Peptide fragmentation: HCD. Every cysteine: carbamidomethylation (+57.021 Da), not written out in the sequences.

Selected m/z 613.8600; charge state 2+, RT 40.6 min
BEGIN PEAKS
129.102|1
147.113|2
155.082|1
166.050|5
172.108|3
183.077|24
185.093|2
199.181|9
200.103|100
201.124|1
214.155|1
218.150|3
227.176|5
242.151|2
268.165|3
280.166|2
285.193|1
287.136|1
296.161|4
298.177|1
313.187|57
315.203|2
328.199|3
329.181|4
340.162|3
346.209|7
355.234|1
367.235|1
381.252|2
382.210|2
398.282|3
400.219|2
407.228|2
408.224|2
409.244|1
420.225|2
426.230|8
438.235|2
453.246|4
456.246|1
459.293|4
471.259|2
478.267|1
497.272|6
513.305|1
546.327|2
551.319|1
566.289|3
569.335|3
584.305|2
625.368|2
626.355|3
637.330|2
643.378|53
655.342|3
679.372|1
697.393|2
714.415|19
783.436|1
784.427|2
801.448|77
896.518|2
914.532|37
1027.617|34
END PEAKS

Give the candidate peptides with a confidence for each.
AQLISAPSLQAK
Probability correct: 0.99

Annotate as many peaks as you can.
147.113 (y1) | 218.150 (y2) | 346.209 (y3) | 459.293 (y4) | 546.327 (y5) | 643.378 (y6) | 714.415 (y7) | 801.448 (y8) | 914.532 (y9) | 1027.617 (y10) | 200.103 (b2) | 313.187 (b3) | 513.305 (b5) | 129.102 (y1-H2O) | 201.124 (y2-NH3) | 328.199 (y3-H2O) | 329.181 (y3-NH3) | 625.368 (y6-H2O) | 626.355 (y6-NH3) | 697.393 (y7-NH3) | 783.436 (y8-H2O) | 784.427 (y8-NH3) | 896.518 (y9-H2O) | 569.335 (y11-H2O 2+) | 183.077 (b2-NH3) | 296.161 (b3-NH3) | 409.244 (b4-NH3) | 172.108 (a2) | 285.193 (a3) | 185.093 (PS internal) | 199.181 (LI-CO internal) | 214.155 (QL-CO internal) | 227.176 (LI internal) | 242.151 (QL internal) | 280.166 (PSL-H2O internal) | 298.177 (PSL internal) | 355.234 (QLI internal) | 400.219 (SLQA internal) | 497.272 (PSLQA internal)

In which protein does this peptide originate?
Transcriptional enhancer factor TEF-4 (TEAD2, Q15562), residues 138 to 149.

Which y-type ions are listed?
y1, y2, y3, y4, y5, y6, y7, y8, y9 and y10.

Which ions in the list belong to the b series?
b2, b3 and b5.